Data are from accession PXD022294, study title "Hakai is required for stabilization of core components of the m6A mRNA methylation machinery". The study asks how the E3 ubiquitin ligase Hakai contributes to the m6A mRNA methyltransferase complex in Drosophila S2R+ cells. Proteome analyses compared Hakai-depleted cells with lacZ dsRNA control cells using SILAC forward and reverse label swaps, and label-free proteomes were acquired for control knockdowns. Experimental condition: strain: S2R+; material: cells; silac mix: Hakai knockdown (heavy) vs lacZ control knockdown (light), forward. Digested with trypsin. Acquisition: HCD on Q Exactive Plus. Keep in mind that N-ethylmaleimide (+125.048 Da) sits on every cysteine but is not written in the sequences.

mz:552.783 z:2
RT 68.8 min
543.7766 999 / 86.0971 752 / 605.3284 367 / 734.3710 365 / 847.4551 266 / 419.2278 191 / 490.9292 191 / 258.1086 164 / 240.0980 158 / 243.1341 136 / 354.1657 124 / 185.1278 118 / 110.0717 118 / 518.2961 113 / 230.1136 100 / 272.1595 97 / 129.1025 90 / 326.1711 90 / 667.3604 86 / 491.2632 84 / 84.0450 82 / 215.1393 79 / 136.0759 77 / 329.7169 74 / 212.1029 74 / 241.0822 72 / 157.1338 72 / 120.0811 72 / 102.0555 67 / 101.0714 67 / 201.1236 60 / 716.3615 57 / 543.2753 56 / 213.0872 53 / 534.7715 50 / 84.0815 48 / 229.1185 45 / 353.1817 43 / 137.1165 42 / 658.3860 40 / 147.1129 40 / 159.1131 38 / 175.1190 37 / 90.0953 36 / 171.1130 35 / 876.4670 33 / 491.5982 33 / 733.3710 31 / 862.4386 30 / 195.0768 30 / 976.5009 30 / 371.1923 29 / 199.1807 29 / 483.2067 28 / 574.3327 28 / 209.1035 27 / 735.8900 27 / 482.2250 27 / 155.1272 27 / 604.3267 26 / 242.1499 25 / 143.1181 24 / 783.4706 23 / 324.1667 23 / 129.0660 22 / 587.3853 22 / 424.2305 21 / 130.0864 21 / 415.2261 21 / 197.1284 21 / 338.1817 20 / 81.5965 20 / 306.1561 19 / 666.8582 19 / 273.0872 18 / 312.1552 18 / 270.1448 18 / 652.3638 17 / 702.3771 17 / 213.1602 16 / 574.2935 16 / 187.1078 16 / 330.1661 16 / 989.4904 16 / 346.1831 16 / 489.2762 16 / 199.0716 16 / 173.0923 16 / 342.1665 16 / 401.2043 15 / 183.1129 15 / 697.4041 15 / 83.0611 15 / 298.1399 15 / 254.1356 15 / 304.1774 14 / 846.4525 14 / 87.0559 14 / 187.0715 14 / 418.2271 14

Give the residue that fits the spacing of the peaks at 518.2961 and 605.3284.
The step is 87.0323; serine (S) has residue mass 87.0320 and matches it.

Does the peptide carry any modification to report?
Yes, this peptide carries a heavy SILAC label on R9.

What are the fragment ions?
| m/z | ion |
|---|---|
| 185.1278 | y1 +R(+10) |
| 272.1595 | y2 +S |
| 419.2278 | y3 +F |
| 518.2961 | y4 +V |
| 605.3284 | y5 +S |
| 734.3710 | y6 +E |
| 847.4551 | y7 +I |
| 424.2305 | y7^2+ |
| 976.5009 | y8 +E |
| 258.1086 | b2 +QE |
| 371.1923 | b3 +I |
| 716.3615 | y6-H2O |
| 415.2261 | y7-H2O^2+ |
| 240.0980 | b2-H2O |
| 241.0822 | b2-NH3 |
| 353.1817 | b3-H2O |
| 354.1657 | b3-NH3 |
| 482.2250 | b4-H2O |
| 483.2067 | b4-NH3 |
| 101.0714 | a1 |
| 230.1136 | a2 |
| 543.7766 | p-H2O^2+ |
| 159.1131 | internal SV-CO |
| 187.1078 | internal SV |
| 215.1393 | internal EI-CO |
| 243.1341 | internal EI |
| 312.1552 | internal IES-H2O |
| 330.1661 | internal IES |
| 84.0450 | imm(E-H2O) |
| 86.0971 | imm(L/I) |
| 102.0555 | imm(E) |
| 120.0811 | imm(F) |

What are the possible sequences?
QEIESVFSR(+10)
Conf.: 99%

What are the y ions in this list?
y1, y2, y3, y4, y5, y6, y7 and y8.

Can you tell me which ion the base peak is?
The ion at m/z 543.7766 is p-H2O^2+, corresponding to the whole peptide after loss of water.

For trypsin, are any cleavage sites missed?
No missed sites.

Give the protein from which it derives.
ADP-ribosylation factor GTPase activating protein 3, isoform H (ArfGAP3, A8JNX0), residues 11 to 19.